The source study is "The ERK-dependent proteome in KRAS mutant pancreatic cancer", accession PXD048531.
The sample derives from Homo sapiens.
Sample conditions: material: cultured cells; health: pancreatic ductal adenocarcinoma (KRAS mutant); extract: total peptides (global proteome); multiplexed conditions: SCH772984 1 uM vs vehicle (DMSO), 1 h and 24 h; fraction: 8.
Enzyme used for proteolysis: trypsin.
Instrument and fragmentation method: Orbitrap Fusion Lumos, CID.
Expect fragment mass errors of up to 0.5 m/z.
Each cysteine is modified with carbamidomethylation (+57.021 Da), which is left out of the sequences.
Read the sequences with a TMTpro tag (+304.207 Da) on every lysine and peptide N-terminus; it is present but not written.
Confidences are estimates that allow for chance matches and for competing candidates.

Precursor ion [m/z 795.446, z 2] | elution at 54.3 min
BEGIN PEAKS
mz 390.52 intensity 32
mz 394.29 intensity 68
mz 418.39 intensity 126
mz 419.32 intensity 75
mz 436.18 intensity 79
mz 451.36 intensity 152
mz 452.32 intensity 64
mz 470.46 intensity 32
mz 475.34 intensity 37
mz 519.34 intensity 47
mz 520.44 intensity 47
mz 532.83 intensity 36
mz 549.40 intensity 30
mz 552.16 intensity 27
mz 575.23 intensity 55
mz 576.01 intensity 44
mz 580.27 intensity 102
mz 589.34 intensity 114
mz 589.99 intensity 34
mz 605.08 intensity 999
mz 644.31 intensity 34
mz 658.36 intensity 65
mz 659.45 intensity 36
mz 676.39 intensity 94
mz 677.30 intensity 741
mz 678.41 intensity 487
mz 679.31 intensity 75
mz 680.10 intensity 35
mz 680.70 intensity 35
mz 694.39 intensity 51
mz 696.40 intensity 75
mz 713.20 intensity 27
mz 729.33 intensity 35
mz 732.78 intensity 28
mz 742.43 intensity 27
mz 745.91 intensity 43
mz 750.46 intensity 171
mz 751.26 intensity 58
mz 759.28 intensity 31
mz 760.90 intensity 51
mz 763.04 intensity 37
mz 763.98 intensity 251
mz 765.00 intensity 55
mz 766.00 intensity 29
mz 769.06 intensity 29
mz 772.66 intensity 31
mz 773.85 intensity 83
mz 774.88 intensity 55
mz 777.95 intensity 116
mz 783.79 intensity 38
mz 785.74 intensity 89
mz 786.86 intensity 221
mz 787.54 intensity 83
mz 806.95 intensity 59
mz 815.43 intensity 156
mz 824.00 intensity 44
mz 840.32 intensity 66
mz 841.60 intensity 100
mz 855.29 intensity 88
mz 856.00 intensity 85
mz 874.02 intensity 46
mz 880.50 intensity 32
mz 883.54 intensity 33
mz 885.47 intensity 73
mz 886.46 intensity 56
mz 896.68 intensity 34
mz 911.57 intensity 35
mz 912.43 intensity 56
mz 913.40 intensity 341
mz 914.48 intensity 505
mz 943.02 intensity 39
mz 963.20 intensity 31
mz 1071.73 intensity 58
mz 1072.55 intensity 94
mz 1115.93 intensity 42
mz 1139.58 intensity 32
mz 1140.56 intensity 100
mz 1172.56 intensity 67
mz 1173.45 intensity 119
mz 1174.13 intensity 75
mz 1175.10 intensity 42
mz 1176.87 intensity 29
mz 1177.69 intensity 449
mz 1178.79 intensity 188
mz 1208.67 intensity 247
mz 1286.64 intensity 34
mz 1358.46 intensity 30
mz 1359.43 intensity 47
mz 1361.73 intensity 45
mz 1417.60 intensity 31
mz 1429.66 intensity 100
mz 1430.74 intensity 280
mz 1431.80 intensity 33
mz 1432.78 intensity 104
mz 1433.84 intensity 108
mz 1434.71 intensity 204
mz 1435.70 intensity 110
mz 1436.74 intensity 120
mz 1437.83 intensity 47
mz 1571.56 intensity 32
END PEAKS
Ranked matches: {"LTCAYPEK": "firm, 99%"}
Modifications: only the fixed ones
Molecular formula: C59[13C]14H118N12[15N]4O20S
Intensity explained: 20%
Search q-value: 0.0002
Source protein: Trophoblast glycoprotein (TPBG, Q13641)
Organism: Homo sapiens
Order not shown by the fragments: none
Annotated peaks: b1 (418.39); y1 (451.36); y1 isotope (452.32); b2 (519.34); y2 (580.27); y3 (677.30); b4 (750.46); b4 isotope (751.26); y4 (840.32); y5 (911.57); b5 (913.40); b7 (1139.58); y7 (1172.56)